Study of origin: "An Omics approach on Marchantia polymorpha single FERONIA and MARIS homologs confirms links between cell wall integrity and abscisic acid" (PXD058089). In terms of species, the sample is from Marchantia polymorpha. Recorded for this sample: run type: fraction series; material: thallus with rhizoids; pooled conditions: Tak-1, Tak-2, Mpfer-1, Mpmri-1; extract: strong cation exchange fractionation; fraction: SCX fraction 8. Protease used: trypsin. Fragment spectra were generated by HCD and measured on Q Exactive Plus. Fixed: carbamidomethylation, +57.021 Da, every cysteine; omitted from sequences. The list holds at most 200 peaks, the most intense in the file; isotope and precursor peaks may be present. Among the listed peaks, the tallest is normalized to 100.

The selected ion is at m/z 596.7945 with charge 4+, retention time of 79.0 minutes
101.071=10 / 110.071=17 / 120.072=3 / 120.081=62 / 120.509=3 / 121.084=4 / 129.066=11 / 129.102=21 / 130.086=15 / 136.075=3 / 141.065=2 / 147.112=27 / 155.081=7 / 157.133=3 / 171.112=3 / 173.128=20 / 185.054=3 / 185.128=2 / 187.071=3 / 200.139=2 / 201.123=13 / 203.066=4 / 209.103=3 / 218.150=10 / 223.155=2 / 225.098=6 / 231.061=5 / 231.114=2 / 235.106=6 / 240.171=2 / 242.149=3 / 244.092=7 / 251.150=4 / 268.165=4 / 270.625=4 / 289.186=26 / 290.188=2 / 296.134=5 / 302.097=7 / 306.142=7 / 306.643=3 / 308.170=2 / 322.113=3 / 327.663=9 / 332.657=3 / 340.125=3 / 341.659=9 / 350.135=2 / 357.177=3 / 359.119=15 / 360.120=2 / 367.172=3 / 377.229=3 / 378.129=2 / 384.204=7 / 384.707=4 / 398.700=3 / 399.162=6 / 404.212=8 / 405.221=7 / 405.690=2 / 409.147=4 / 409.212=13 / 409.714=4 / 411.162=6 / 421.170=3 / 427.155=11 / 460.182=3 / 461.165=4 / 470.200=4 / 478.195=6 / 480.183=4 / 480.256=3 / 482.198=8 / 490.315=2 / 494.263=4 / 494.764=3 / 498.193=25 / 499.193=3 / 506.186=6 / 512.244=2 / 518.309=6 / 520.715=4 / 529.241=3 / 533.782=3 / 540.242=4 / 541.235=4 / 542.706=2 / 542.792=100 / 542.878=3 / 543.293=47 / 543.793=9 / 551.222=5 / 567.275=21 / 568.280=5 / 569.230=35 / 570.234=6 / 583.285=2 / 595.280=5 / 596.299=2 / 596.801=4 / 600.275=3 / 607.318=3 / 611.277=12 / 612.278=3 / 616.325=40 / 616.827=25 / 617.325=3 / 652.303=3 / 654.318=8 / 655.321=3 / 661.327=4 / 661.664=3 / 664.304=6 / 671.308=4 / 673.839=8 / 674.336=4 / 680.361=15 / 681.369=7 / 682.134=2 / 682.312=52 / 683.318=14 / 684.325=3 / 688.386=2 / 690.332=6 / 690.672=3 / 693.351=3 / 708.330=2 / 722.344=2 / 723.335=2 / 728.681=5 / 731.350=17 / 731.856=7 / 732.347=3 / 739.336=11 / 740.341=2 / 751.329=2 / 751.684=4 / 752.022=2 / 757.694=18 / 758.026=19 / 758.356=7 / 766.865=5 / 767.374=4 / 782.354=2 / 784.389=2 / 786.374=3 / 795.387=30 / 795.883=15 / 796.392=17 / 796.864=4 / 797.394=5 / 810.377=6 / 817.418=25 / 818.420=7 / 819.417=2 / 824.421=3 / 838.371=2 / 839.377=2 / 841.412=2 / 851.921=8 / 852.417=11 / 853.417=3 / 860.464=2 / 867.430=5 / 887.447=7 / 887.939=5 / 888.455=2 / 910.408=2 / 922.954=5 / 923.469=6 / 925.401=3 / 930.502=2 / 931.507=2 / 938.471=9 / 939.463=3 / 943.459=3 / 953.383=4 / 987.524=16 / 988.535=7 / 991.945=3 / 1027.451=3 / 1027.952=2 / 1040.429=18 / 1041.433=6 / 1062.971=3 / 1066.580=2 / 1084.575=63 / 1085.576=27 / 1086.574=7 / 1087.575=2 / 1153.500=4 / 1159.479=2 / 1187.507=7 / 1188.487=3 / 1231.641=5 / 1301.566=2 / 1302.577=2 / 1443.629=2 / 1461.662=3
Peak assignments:
- y1, 147.112
- y2, 218.150
- y3, 289.186
- y4, 404.212
- y5, 567.275
- y6, 680.361
- y7, 817.418
- y7^2+, 409.212
- y8, 930.502
- y9, 987.524
- y9^2+, 494.263
- y10, 1084.575
- y10^2+, 542.792
- y11, 1231.641
- y11^2+, 616.325
- y12^2+, 673.839
- y13^2+, 731.350
- y14^2+, 766.865
- y16^2+, 851.921
- y17^2+, 887.447
- y18^2+, 922.954
- y19^3+, 661.327
- y20^3+, 690.332
- y21^3+, 728.681
- y22^3+, 757.694
- b2, 201.123
- b5, 540.242
- b5^2+, 270.625
- b6, 611.277
- b6^2+, 306.142
- b7, 682.312
- b7^2+, 341.659
- b8, 795.387
- b9, 852.417
- b12, 1153.500
- y1-H2O, 129.102
- y1-NH3, 130.086
- y2-H2O, 200.139
- y10-H2O^2+, 533.782
- y11-H2O^2+, 607.318
- y13-H2O^2+, 722.344
- y15-H2O^2+, 786.374
- b7-H2O, 664.304
- b7-H2O^2+, 332.657
- a2, 173.128
- a5, 512.244
- a6, 583.285
- a7, 654.318
- a9, 824.421
- GA-CO internal, 101.071
- GA internal, 129.066
- PG internal, 155.081
- AI-CO internal, 157.133
- IG internal, 171.112
- SD-H2O internal, 185.054
- AI internal, 185.128
- AD internal, 187.071
- SD internal, 203.066
- HA internal, 209.103
- LH-CO internal, 223.155
- SH internal, 225.098
- DD internal, 231.061
- AIG internal, 242.149
- GAD internal, 244.092
- LH internal, 251.150
- PGL internal, 268.165
- SHA internal, 296.134
- ADD internal, 302.097
- GLH internal, 308.170
- DSH-H2O internal, 322.113
- DSH internal, 340.125
- YDA internal, 350.135
- IGAD internal, 357.177
- GADD internal, 359.119
- SHAA internal, 367.172
- DDF internal, 378.129
- PGLH internal, 405.221
- DSHA internal, 411.162
- YDAA internal, 421.170
- SDSH internal, 427.155
- PGLHI internal, 518.309
- HIYD internal, 529.241
- PGLHIY internal, 681.369
- H immonium, 110.071
- F immonium, 120.081
- Y immonium, 136.075
- F immonium 13C, 121.084
- y3 13C, 290.188
- b6^2+ 13C, 306.643
- GADD internal 13C, 360.120
- y7^2+ 13C, 409.714
- y9^2+ 13C, 494.764
- y10^2+ 13C, 543.293
- y10^2+ 13C2, 543.793
- y5 13C, 568.280
- b6 13C, 612.278
- y11^2+ 13C, 616.827
- y11^2+ 13C2, 617.325
- a7 13C, 655.321
- y19^3+ 13C, 661.664
- y12^2+ 13C, 674.336
- b7 13C, 683.318
- b7 13C2, 684.325
- y20^3+ 13C, 690.672
- y13^2+ 13C, 731.856
- y22^3+ 13C, 758.026
- y22^3+ 13C2, 758.356
- b8 13C, 796.392
- b8 13C2, 797.394
- y7 13C, 818.420
- y7 13C2, 819.417
- b9 13C, 853.417
- y8 13C, 931.507
- y9 13C, 988.535
- y10 13C, 1085.576
- y10 13C2, 1086.574
- y10 13C3, 1087.575
Call: ISDSHAAIGADDFPGLHIYDAAK (prob. 99%)
Molecular formula: C106H158N28O35
Monoisotopic mass: 2383.1444 Da
Mass error: +1.9 ppm
Intensity explained: 76%
Bond coverage: 22 of 22
Measured neutral mass: 2383.149 Da